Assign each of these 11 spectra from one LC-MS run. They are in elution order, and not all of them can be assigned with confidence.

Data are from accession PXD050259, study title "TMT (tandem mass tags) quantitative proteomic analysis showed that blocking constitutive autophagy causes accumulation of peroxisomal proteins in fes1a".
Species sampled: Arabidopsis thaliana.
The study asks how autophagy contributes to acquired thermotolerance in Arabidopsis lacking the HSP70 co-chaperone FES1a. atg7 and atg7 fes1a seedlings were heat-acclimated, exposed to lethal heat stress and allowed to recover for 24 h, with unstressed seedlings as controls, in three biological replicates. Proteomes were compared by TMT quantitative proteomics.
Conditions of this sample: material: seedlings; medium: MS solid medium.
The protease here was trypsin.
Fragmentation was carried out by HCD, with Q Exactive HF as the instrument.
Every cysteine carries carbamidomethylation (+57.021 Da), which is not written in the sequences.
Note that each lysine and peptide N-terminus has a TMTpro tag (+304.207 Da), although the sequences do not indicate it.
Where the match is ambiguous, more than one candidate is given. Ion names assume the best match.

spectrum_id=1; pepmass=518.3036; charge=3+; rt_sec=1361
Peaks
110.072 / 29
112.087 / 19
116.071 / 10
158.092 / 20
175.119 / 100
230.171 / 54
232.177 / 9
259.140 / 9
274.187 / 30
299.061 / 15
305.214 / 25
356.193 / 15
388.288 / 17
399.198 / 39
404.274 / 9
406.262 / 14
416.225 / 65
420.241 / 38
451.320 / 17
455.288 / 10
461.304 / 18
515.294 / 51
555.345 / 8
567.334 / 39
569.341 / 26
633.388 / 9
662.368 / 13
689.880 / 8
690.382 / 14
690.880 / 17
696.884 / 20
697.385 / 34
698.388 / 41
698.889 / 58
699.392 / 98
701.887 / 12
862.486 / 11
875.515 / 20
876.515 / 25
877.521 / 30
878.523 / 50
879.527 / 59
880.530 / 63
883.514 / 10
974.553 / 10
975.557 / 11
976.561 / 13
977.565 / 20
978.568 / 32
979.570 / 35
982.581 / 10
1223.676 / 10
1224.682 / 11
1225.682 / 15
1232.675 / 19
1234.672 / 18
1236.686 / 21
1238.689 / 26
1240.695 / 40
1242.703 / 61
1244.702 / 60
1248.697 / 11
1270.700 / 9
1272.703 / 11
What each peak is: 175.119 (y1 +R), 416.225 (y4 +PGS), 515.294 (y5 +V), 567.334 (y8^2 +GKE), 420.241 (b1 +D), 455.288 (b3^2 +GK), 569.341 (b5^2 +EV), 158.092 (y1-NH3), 399.198 (y4-NH3), 112.087 (immonium R-NH3), 305.214 (cleaved tag)
Ranking: {"DGKEVPGSR": "fairly high"}

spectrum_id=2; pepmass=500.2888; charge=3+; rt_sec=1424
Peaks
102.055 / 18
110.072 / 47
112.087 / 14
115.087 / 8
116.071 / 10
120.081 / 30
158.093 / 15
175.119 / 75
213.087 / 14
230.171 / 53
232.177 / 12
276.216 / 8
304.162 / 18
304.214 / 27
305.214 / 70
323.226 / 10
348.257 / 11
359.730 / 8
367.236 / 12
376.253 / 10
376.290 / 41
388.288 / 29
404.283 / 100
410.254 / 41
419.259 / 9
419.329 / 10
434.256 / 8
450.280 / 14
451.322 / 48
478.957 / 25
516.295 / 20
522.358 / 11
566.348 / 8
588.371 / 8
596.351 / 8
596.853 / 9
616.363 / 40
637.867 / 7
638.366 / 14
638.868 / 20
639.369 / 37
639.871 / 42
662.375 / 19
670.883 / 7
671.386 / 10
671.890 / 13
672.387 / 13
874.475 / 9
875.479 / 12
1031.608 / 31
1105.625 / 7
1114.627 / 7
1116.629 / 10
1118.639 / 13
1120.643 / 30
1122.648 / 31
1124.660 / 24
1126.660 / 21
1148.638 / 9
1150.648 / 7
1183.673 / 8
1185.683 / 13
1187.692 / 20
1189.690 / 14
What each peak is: 175.119 (y1 +R), 304.214 (y2^2 +K), 404.283 (b1 +V), 616.363 (b3 +PD), 158.093 (y1-NH3), 359.730 (y3-H2O^2), 376.290 (a1), 588.371 (a3), 478.957 (parent-CH4SO^3), 102.055 (immonium E), 112.087 (immonium R-NH3), 305.214 (cleaved tag)
Ranking: {"VPDM(+15.99)EKR": "very low"}

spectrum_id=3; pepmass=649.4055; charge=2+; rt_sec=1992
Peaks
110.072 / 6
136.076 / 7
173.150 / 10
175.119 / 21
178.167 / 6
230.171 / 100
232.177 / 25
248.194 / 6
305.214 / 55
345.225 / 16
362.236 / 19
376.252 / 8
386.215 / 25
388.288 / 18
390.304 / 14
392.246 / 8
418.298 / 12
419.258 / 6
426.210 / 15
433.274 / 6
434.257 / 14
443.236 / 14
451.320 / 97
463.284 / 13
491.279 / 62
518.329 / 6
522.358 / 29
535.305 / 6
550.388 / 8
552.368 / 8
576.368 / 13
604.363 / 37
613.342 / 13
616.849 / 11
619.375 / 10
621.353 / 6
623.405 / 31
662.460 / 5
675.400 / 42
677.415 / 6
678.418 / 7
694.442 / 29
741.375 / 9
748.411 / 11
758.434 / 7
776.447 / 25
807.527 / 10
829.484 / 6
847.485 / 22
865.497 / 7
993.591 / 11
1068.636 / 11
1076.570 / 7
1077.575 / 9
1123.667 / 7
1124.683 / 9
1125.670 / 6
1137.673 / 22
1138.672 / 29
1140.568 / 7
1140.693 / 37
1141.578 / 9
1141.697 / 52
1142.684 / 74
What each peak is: 451.320 (y1 +K), 522.358 (y2 +A), 623.405 (y3 +T), 694.442 (y4 +A), 807.527 (y5 +I), 362.236 (b1 +G), 491.279 (b2 +E), 604.363 (b3 +I), 675.400 (b4 +A), 776.447 (b5 +T), 847.485 (b6 +A), 677.415 (y4-NH3), 758.434 (b5-H2O), 463.284 (a2), 576.368 (a3), 305.214 (cleaved tag)
Ranking: {"GEIATAK": "fairly high"}

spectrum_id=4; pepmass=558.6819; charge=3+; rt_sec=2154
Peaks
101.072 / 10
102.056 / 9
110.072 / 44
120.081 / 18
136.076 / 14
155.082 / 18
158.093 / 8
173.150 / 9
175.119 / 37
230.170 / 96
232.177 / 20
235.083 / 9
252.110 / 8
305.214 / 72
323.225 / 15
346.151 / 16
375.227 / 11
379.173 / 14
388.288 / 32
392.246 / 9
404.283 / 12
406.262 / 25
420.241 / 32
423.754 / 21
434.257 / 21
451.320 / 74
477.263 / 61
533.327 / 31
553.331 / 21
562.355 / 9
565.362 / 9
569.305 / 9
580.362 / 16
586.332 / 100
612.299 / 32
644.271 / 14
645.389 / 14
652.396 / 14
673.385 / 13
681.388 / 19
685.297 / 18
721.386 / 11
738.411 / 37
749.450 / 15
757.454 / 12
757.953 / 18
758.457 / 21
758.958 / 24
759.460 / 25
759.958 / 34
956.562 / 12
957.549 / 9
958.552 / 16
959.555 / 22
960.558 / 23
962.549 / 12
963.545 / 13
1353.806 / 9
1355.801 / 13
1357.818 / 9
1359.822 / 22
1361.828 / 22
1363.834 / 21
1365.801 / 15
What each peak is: none made
Ranking: not identified

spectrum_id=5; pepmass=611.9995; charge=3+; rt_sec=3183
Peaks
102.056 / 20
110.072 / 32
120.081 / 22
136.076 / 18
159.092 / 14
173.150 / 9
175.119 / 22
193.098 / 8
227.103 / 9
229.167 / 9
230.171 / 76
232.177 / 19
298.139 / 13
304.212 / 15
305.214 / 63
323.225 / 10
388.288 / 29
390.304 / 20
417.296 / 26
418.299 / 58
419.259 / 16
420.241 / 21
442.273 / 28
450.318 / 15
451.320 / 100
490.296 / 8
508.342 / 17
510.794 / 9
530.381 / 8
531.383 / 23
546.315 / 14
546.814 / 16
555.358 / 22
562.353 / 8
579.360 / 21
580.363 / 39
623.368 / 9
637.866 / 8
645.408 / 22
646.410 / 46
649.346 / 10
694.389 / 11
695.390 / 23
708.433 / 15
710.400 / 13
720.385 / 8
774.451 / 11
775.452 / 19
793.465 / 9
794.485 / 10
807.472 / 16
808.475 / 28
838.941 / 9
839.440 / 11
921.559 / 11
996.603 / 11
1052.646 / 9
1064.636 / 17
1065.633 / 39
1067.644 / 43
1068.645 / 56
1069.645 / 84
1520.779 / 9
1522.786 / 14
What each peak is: none made
Ranking: unidentified

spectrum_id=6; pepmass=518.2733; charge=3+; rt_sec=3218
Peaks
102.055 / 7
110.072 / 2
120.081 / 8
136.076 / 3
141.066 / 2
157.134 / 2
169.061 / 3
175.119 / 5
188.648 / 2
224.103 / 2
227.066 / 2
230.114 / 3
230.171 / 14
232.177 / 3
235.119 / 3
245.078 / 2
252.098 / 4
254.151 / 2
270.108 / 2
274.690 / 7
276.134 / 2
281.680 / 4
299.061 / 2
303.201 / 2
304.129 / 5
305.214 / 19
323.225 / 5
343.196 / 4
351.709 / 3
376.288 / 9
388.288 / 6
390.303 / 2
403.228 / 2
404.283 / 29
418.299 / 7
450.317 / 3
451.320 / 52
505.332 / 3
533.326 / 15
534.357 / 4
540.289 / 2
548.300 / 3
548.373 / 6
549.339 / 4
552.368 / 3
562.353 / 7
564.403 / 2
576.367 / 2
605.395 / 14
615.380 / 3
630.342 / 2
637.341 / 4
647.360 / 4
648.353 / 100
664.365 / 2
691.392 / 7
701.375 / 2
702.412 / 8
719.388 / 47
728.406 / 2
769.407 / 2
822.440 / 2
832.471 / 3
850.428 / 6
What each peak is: 175.119 (y1 +R), 403.228 (y3 +VE), 540.289 (y4 +H), 637.341 (y5 +P), 769.407 (b4), 102.055 (immonium E), 110.072 (immonium H), 120.081 (immonium F), 305.214 (cleaved tag)
Ranking: {"FTSEFPHVER": "low"}

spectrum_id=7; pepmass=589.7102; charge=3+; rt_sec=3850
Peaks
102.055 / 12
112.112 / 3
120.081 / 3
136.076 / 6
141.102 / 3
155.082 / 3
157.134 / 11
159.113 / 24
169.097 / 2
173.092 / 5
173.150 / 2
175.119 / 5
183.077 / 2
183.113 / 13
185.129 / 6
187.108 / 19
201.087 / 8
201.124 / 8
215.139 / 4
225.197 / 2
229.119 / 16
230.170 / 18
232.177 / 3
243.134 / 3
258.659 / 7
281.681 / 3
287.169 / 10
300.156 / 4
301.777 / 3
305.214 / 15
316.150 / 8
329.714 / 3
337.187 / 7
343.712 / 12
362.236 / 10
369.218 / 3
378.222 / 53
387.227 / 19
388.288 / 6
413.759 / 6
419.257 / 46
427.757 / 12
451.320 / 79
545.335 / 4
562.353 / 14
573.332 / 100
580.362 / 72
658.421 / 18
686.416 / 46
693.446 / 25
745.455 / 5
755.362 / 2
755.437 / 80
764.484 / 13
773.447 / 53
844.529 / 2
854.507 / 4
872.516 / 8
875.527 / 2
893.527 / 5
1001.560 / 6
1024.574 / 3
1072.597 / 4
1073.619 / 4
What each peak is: none made
Ranking: unassigned
A peptide near this m/z would explain some peaks: GGPGLSVEALEK [z=3] - 419.257 (b2), 451.320 (y1), 573.332 (b4), 580.362 (y2), 686.416 (b5), 693.446 (y3), 764.484 (y4), 773.447 (b6), 872.516 (b7), 893.527 (y5), 1001.560 (b8), 1072.597 (b9)

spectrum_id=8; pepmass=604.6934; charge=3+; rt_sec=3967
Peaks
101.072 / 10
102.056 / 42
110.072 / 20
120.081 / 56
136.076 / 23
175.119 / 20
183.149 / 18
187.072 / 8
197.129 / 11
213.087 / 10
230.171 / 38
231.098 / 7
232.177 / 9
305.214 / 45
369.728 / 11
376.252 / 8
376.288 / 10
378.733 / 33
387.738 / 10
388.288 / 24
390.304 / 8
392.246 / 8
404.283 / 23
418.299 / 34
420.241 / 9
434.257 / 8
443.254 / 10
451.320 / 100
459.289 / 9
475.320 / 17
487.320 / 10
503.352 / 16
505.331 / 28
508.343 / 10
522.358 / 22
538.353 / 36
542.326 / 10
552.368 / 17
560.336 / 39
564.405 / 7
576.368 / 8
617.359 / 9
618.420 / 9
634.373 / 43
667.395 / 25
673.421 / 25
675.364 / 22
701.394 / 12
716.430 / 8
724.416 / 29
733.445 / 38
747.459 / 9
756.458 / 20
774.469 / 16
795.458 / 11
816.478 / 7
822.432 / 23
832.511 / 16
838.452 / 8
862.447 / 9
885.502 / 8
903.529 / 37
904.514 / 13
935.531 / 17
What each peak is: 451.320 (y1 +K), 552.368 (y2 +T), 667.395 (y3 +D), 418.299 (b1 +L), 505.331 (b2 +S), 618.420 (b3 +L), 747.459 (b4 +E), 935.531 (b6 +ST), 487.320 (b2-H2O), 816.478 (b5-H2O), 390.304 (a1), 102.056 (immonium E), 305.214 (cleaved tag)
Ranking: {"LSLESTPIDTK": "fairly high"}

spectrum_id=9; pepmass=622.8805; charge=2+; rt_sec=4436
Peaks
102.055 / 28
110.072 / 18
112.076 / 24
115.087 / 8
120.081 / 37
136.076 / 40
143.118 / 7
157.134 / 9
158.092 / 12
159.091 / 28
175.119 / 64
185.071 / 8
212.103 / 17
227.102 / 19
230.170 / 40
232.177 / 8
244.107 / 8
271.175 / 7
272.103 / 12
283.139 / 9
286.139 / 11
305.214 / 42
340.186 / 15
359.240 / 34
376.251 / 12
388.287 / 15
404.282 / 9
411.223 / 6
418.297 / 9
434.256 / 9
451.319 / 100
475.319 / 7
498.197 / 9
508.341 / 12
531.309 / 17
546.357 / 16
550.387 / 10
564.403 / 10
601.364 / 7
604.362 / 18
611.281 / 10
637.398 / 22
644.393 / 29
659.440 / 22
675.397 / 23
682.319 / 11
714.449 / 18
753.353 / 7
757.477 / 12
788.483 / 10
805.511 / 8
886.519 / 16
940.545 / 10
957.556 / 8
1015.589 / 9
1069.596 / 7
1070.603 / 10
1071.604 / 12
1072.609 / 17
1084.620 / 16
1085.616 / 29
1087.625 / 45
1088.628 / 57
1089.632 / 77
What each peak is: 175.119 (y1 +R), 601.364 (y5), 714.449 (y6 +L), 434.256 (b1 +E), 531.309 (b2 +P), 644.393 (b3 +L), 757.477 (b4 +L), 158.092 (y1-NH3), 102.055 (immonium E), 305.214 (cleaved tag)
Ranking: {"EPLLALER": "low"}

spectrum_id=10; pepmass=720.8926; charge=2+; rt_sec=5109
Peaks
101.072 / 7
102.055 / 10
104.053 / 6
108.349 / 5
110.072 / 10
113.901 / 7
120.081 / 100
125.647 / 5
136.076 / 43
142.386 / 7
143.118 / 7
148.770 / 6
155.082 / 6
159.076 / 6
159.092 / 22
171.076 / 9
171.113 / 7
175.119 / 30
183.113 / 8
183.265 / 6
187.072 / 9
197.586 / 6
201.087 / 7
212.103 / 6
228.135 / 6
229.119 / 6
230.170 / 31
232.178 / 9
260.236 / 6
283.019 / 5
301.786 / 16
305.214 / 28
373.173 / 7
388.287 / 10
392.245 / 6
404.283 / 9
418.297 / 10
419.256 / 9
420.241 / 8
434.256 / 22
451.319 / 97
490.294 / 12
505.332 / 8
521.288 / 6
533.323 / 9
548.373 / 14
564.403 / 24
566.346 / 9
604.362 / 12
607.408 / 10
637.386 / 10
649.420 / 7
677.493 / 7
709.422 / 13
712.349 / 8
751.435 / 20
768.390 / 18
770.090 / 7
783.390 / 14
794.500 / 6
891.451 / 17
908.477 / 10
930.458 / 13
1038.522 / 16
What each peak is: none made
Ranking: no confident match

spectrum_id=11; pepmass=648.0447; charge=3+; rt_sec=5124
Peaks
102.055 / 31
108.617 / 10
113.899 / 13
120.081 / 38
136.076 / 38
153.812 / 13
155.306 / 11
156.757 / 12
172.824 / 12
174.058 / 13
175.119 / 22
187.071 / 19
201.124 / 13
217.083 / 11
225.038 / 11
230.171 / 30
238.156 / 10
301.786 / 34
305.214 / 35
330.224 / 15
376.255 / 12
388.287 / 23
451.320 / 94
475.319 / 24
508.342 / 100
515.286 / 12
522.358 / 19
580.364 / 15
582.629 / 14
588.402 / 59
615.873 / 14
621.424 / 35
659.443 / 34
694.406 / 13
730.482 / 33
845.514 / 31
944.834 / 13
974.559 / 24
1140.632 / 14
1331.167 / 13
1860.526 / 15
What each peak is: none made
Ranking: none found